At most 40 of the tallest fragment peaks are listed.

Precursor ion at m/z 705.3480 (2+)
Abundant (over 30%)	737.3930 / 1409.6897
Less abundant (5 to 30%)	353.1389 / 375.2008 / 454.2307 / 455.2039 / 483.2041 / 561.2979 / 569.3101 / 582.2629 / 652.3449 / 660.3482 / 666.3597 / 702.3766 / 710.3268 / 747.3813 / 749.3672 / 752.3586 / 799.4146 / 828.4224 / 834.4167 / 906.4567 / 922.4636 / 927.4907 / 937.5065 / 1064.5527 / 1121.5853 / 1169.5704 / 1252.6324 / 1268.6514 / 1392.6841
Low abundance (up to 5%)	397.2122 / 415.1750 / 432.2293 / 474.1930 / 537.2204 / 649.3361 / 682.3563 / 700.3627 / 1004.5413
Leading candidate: (+26.02)-DFGHVQFVGSYK
Estimated probability: 0.85
Lower-ranked matches: -
PTMs: an acetaldehyde adduct on the N-terminus
Monoisotopic mass: 1408.6776 Da
Share of listed intensity explained: 56%
Cleavages seen: 8 of 11
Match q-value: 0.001
Protein's organism: Homo sapiens
Measured neutral mass: 1408.681 Da
Residues the ladder does not order: F7-V8, S10-K12
Ion assignments: precursor 1409.6897, y9 1064.5527, y8 927.4907, b4 483.2041, y7 828.4224, b6 710.3268, internal VQF 375.2008, a4 455.2039, y10 2+ 561.2979, y11 1268.6514, y10 1121.5853, y4 454.2307, b5 582.2629, y3 397.2122, y6 700.3627, y6-H2O 682.3563

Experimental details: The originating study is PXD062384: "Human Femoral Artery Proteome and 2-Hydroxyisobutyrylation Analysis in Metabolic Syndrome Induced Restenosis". Sample source (organism): Homo sapiens. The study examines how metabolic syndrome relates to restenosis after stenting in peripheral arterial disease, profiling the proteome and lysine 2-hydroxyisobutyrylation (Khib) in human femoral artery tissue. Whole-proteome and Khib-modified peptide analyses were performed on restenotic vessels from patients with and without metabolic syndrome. The protease here was trypsin. Source instrument: timsTOF Pro. Processing: isotope clusters collapsed and converted to charge 1; other peaks left as measured.